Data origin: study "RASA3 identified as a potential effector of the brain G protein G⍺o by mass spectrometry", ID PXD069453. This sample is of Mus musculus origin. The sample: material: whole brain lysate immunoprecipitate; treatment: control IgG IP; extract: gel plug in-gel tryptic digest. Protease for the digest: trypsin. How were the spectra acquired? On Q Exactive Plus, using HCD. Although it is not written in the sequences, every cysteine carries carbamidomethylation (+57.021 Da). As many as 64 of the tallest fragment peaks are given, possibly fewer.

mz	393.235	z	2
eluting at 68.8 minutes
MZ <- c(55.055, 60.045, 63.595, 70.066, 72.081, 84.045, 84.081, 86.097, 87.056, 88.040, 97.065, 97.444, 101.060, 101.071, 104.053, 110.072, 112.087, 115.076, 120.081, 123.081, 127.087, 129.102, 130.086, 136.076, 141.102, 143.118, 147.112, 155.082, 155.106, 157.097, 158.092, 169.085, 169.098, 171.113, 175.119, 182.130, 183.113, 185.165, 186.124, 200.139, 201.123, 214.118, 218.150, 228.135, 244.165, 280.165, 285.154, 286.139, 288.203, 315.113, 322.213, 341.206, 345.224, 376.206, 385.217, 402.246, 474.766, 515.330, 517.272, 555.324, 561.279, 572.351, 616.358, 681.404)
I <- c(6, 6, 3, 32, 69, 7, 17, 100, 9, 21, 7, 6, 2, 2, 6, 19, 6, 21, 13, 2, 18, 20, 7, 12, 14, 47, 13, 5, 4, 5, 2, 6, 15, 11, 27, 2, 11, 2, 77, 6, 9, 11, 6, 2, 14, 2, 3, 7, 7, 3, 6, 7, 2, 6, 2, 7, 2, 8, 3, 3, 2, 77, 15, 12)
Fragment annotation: immonium L/I at 86.097, a2+ at 186.124, y5+ at 572.351, immonium V at 72.081, internal GL-CO at 143.118, y1+ at 175.119, internal VG-CO at 129.102, b2+ at 214.118, internal GL at 171.113, a1+ at 87.056, y4+ at 515.330, y3+ at 402.246, y2+ at 288.203, internal LN-CO at 200.139, immonium R-NH3 at 112.087, internal VG at 157.097, y5-NH3+ at 555.324, internal GLN at 285.154, internal LN at 228.135, y3-NH3+ at 385.217, y1-NH3+ at 158.092
Ranked matches:
#1 NVGLNLR, firm, 99%
Chemical formula: C33H60N12O10 | Intensity explained: 57% | Bond coverage: 5 of 6 | From protein: Protein-tyrosine kinase 2-beta (Ptk2b, Q9QVP9)